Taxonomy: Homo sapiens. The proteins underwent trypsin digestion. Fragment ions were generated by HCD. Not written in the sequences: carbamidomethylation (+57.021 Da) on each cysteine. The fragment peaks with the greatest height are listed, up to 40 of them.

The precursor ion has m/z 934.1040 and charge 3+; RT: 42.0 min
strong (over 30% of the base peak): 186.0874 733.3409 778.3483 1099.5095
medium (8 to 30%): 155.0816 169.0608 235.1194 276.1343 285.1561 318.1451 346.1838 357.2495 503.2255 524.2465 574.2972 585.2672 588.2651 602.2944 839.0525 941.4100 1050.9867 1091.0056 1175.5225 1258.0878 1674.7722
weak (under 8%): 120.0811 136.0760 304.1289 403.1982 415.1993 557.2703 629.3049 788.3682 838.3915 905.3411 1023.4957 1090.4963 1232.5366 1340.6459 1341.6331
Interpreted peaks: 346.1838 y3+ | 778.3483 y7+ | 941.4100 y8+ | 1175.5225 y10+ | 588.2651 y10++ | 1674.7722 y15+ | 1050.9867 y19++ | 1099.5095 y20++ | 1258.0878 y23++ | 839.0525 y23+++ | 186.0874 b2+ | 285.1561 b3+ | 602.2944 b6+ | 1090.4963 y20-H2O++ | 1091.0056 y20-NH3++ | 169.0608 b2-NH3+ | 585.2672 b6-NH3+ | 574.2972 a6+ | 155.0816 PG internal | 235.1194 PH internal | 318.1451 PGY internal | 403.1982 GMTL internal | 415.1993 PGYP internal | 524.2465 PPSQN internal | 136.0760 immonium Y
Putative peptide: GQVPGYPPSQNPGMTLPHYPYGDGNR via the M+1 peak (90%)
PTMs: none; Molecular formula: C124H179N35O38S; Theoretical neutral mass: 2798.2871 Da; Protein match: BAG family molecular chaperone regulator 4 (BAG4, O95429); Neutral mass: 2799.290 Da (M+1 peak); Stretches of unproven order: G1-Q2, P4-Y6, P8-N11, P12-L16, P17-H18, P20-D23, G24-R26